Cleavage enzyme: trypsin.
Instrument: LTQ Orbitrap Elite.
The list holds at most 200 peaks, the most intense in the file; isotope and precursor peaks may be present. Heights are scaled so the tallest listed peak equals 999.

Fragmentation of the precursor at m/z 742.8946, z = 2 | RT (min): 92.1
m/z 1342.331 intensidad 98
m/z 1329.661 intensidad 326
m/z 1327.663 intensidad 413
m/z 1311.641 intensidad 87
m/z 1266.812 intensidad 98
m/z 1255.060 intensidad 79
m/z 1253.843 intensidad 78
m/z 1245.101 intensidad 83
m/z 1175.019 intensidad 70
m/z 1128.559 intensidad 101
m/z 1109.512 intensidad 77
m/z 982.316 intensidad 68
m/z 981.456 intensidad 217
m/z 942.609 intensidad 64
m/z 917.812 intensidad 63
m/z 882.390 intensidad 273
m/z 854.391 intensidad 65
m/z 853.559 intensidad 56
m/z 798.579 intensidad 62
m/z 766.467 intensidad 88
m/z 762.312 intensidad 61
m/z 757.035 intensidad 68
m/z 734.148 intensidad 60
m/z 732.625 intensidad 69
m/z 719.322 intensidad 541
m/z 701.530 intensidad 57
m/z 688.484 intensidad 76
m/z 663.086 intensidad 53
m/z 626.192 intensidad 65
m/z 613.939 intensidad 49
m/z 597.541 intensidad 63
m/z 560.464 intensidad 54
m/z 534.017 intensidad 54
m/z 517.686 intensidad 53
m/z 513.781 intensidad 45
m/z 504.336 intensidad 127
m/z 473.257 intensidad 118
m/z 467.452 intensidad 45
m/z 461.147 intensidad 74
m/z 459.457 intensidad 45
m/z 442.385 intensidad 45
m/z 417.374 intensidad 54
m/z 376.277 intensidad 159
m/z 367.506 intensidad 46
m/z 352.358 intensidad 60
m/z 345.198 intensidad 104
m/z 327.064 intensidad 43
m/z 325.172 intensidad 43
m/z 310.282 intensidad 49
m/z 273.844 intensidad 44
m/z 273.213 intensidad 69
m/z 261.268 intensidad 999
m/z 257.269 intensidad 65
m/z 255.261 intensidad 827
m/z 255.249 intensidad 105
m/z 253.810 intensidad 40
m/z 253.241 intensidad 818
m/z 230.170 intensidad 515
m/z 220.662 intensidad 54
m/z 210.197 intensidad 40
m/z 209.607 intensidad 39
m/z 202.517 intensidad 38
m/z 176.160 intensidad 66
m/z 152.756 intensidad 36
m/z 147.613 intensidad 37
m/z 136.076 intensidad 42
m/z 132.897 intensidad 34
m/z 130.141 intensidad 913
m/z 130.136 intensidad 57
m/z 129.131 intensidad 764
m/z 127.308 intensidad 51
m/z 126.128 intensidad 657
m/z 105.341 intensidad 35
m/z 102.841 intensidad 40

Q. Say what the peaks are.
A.
130.141	reporter
129.131	reporter
126.128	reporter
719.322	b4
230.170	tag ion
882.390	b5
981.456	b6
376.277	y1
504.336	y2
473.257	b2
345.198	b1
766.467	y4
1109.512	b7
854.391	a5
130.136	reporter
136.076	immonium Y

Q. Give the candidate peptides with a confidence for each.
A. [TMT6plex]-DQMDYVQK[TMT6plex] - firm

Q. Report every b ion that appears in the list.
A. b1, b2, b4, b5, b6 and b7.

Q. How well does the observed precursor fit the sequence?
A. Referenced to the computed m/z of 742.8946, the error is 0.0 ppm.